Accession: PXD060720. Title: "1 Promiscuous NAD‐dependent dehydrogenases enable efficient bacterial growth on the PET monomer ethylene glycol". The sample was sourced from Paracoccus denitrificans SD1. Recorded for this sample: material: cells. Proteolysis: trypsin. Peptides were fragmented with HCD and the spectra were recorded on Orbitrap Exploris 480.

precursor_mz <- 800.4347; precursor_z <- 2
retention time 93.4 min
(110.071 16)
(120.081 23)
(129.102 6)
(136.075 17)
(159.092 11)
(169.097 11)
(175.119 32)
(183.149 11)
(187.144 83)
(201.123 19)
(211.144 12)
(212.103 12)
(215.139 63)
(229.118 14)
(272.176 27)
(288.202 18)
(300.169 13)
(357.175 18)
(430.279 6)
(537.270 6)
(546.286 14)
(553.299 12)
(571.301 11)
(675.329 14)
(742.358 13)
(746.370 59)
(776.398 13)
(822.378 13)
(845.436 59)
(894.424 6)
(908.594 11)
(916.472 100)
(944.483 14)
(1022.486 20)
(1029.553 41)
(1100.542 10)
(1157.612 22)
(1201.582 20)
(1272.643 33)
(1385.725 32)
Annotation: 175.12 is y1, 187.14 is a2, 201.12 is internal LD-CO, 215.14 is b2, 229.12 is internal LD, 288.20 is y2, 357.18 is internal LDQ, 546.29 is y4, 553.30 is b5-H2O, 571.30 is b5, 675.33 is y5, 746.37 is y6, 845.44 is y7, 916.47 is y8, 1029.55 is y9, 1157.61 is y10, 1272.64 is y11, 1385.73 is y12
Best match: TILDQLAVAEEEIR
ID confidence: near certain, 99%
Modifications: none
Molecular formula: C69H118N18O25
Matched intensity: 69%
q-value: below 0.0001
From protein: Transcriptional regulator, LysR family (Pden_4118, A1B9I8)
Taxon: Paracoccus denitrificans
Neutral mass: 1598.855 Da
Order not shown by the fragments: T1-I2